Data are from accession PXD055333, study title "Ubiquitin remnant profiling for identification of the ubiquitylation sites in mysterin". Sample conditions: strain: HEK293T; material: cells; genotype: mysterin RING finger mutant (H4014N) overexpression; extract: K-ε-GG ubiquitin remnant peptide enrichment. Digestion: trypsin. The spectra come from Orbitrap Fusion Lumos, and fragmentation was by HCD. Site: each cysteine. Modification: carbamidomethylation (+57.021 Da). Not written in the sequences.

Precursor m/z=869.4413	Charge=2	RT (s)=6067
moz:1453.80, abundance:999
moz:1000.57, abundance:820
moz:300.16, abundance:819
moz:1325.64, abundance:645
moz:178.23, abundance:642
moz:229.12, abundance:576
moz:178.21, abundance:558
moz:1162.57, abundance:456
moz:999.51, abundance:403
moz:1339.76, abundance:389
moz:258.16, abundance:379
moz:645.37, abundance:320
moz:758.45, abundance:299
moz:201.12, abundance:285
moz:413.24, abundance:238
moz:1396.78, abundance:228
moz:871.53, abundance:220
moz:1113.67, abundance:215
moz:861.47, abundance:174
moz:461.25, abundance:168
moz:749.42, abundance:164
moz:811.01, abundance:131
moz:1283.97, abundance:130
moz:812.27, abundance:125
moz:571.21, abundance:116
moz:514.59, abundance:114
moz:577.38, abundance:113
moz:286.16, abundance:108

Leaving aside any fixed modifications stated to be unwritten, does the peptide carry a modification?
None.

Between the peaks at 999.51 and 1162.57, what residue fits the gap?
That is a gap of 163.06, so it matches tyrosine (Y) (residue mass 163.06).

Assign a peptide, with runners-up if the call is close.
DLAIYYSYGDFLLGK (very high, 99%)

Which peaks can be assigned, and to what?
201.12 -> a2 | 229.12 -> b2 | 300.16 -> b3 | 413.24 -> b4 | 577.38 -> y5 | 749.42 -> y7 | 999.51 -> y9 | 1162.57 -> y10 | 1325.64 -> y11